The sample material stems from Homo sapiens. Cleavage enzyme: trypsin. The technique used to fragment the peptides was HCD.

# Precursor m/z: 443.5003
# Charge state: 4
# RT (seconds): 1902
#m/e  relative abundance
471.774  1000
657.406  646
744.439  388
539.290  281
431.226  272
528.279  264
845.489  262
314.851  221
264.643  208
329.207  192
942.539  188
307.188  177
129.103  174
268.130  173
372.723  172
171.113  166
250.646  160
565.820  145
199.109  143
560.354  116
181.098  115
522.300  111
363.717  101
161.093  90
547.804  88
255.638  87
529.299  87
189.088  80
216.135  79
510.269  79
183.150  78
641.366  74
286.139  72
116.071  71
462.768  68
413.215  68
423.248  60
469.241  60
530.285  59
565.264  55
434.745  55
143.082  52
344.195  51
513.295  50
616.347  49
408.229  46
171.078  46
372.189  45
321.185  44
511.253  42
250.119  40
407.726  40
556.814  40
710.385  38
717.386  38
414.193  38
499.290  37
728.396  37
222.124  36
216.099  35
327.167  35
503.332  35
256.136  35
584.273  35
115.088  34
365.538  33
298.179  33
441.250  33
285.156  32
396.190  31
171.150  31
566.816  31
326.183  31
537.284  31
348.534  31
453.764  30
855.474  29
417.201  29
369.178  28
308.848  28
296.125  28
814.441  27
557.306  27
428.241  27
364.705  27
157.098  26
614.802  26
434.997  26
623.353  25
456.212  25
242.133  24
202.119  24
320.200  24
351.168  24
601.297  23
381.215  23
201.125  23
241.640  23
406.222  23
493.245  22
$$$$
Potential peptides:
#1 SKQSPISTPTSPGSLRK | 0.99
Modifications: none | Chemical formula: C75H131N23O26 | Calculated mass: 1769.9636 Da | Precursor mass error: +4.8 ppm | Bonds covered: 12 of 16 | Species: Homo sapiens | Neutral mass: 1769.972 Da
Annotated peaks: y_4 = 503.33; y_5 = 560.35; y_6 = 657.41; y_6²⁺ = 329.21; y_7 = 744.44; y_7²⁺ = 372.72; y_8 = 845.49; y_8²⁺ = 423.25; y_9 = 942.54; y_9²⁺ = 471.77; y_9³⁺ = 314.85; y_10²⁺ = 522.30; y_10³⁺ = 348.53; b_2 = 216.14; b_3 = 344.20; b_4 = 431.23; b_5 = 528.28; b_5²⁺ = 264.64; b_6 = 641.37; b_6²⁺ = 321.19; b_7 = 728.40; b_7²⁺ = 364.71; y_1-H2O = 129.10; y_6-H2O²⁺ = 320.20; y_7-H2O²⁺ = 363.72; y_9-H2O²⁺ = 462.77; y_10-H2O²⁺ = 513.30; y_11-H2O²⁺ = 556.81; y_11-NH3²⁺ = 557.31; b_2-NH3 = 199.11; b_3-H2O = 326.18; b_3-NH3 = 327.17; b_4-H2O = 413.22; b_5-H2O = 510.27; b_5-NH3 = 511.25; b_5-H2O²⁺ = 255.64; b_6-H2O = 623.35; b_7-H2O = 710.39; b_8-H2O²⁺ = 406.22; int(ST-CO) = 161.09; int(ST-H2O) = 171.08; int(ST) = 189.09; int(IS) = 201.13; int(QS) = 216.10; int(STP-H2O) = 268.13; int(STP) = 286.14; int(SPI) = 298.18; int(KQSP) = 441.25